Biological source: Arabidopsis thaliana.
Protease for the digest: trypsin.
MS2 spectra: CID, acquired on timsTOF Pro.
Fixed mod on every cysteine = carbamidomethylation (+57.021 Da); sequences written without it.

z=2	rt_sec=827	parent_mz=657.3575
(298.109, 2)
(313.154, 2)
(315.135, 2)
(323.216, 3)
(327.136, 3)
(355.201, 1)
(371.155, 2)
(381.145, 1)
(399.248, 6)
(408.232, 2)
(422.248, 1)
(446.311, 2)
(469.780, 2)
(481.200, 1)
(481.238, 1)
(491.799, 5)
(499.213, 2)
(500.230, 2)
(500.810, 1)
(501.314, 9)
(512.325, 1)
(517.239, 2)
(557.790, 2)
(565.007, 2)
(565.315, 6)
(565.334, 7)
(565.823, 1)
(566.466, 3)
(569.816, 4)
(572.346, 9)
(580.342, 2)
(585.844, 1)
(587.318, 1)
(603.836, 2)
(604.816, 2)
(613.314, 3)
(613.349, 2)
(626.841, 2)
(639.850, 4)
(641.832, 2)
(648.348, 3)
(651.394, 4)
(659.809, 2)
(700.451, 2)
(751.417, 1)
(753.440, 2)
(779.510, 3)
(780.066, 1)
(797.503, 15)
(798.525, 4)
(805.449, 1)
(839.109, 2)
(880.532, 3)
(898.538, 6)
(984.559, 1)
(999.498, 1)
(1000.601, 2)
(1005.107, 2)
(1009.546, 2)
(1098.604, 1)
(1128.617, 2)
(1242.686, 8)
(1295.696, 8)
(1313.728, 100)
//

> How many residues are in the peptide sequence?
The peptide is 13 residues long.

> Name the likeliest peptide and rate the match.
#1 ANETTPKAPVSAK: 99%

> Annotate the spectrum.
501.31 (y5+) | 572.35 (y6+ +A) | 700.45 (y7+ +K) | 797.50 (y8+ +P) | 399.25 (y8++) | 898.54 (y9+ +T) | 1128.62 (y11+ +ET) | 1242.69 (y12+ +N) | 315.14 (b3+ +ANE) | 517.24 (b5+ +TT) | 1009.55 (b10+) | 880.53 (y9-H2O+) | 613.31 (y12-NH3++) | 298.11 (b3-NH3+) | 499.21 (b5-H2O+) | 648.35 (prec-H2O++) | 1313.73 (prec+) | 355.20 (internal APVS)

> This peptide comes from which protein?
Histone deacetylase HDT1 (HDT1, Q9FVE6), residues 175 to 187; number of other genes with the same peptide: 4.

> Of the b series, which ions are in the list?
b3, b5 and b10.